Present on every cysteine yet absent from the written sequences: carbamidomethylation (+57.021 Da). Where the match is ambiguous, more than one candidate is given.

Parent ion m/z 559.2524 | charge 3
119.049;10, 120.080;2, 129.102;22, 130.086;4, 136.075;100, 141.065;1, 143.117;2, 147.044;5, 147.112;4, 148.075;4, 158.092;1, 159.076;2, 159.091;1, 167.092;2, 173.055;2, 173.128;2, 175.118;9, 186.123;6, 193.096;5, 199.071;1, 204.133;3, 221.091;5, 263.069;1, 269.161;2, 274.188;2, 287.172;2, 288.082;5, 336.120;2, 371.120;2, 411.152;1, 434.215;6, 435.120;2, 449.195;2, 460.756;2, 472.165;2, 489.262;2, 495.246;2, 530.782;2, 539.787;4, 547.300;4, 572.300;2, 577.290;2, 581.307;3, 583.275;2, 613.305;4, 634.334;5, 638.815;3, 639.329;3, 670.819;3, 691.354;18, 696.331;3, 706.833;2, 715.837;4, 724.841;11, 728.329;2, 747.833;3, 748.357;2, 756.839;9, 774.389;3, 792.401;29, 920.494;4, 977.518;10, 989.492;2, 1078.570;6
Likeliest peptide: YGDDM(ox)TGKTGSLCVR (high, 99%)
Chemical formula: C67H110N20O26S2
Precursor mass error: +0.7 ppm
Intensity explained: 76%
Bonds covered: 14 of 14
Order not shown by the fragments: none
Matched peaks:
m/z 136.075: Y immonium
m/z 141.065: int(TG-H2O)
m/z 158.092: y1-NH3
m/z 159.076: int(TG)
m/z 173.055: int(GD)
m/z 175.118: y1
m/z 186.123: int(GK)
m/z 193.096: a2
m/z 221.091: b2
m/z 263.069: int(DM(ox))
m/z 269.161: int(TGK-H2O)
m/z 274.188: y2
m/z 287.172: int(TGK)
m/z 288.082: int(GDD)
m/z 336.120: b3
m/z 434.215: y3
m/z 435.120: int(GDDM(ox))
m/z 460.756: y8²⁺
m/z 489.262: y9²⁺
m/z 530.782: y10-H2O²⁺
m/z 539.787: y10²⁺
m/z 547.300: y4
m/z 581.307: y11-CH4SO²⁺
m/z 613.305: y11²⁺
m/z 634.334: y5
m/z 638.815: y12-CH4SO²⁺
m/z 670.819: y12²⁺
m/z 691.354: y6
m/z 696.331: y13-CH4SO²⁺
m/z 724.841: y14-CH4SO²⁺
m/z 728.329: y13²⁺
m/z 747.833: y14-H2O²⁺
m/z 756.839: y14²⁺
m/z 774.389: y7-H2O
m/z 792.401: y7
m/z 920.494: y8
m/z 977.518: y9
m/z 1078.570: y10

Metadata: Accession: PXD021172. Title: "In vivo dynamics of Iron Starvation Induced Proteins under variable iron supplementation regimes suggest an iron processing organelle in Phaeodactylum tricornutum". organism=Phaeodactylum tricornutum. Cells grown in Mf medium, then 3 days iron-deficient ± 1 µM Ga(III)-DFCH; sonication with digitonin, acetone precipitation, trypsin digestion, ZipTip desalting; nanoLC C18 50 cm, 2 h gradient, Q Exactive Plus, HCD Top20 DDA. Recorded for this sample: material: cells. Proteins were proteolysed with trypsin. MS/MS acquired on Q Exactive Plus.